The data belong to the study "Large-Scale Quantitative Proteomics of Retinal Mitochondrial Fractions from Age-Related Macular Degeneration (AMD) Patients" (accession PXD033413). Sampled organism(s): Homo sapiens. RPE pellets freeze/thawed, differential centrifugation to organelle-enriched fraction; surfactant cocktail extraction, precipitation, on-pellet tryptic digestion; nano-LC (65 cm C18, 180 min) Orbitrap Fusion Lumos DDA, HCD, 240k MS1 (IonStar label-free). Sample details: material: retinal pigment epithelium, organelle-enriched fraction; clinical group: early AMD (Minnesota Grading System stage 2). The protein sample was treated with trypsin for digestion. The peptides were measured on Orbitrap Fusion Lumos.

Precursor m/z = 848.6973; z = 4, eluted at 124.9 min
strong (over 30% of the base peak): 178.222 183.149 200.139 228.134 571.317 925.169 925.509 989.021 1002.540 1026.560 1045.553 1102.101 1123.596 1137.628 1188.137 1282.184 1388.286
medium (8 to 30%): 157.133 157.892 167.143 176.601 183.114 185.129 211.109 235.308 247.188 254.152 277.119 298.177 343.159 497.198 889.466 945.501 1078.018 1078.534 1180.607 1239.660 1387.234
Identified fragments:
157.133,internal-AL-CO
185.129,internal-AL
200.139,a2
211.109,b2-NH3
228.134,b2
277.119,internal-FE
343.159,b3
925.169,y26 3+
925.509,y26 3+ iso1
989.021,y18 2+
1045.553,y19 2+
1102.101,y20 2+
1137.628,y21 2+
1188.137,y22 2+
1282.184,y24 2+
1387.234,y26 2+
Proposed peptide: NLDFEPLSTTALILEDRPANLPAKPAEEAQK
Match probability: 90%
Formula: C150H243N39O50
Monoisotopic mass: 3390.7671 Da
Mass error: -2.1 ppm
Intensity explained: 57%
From protein: TBC1 domain family member 14 (TBC1D14, Q9P2M4)
Location: 303-333
Precursor neutral mass: 3390.760 Da
Residues the ladder does not order: N1-L2, F4-E5, P6-L7, S8-T9, L14-K31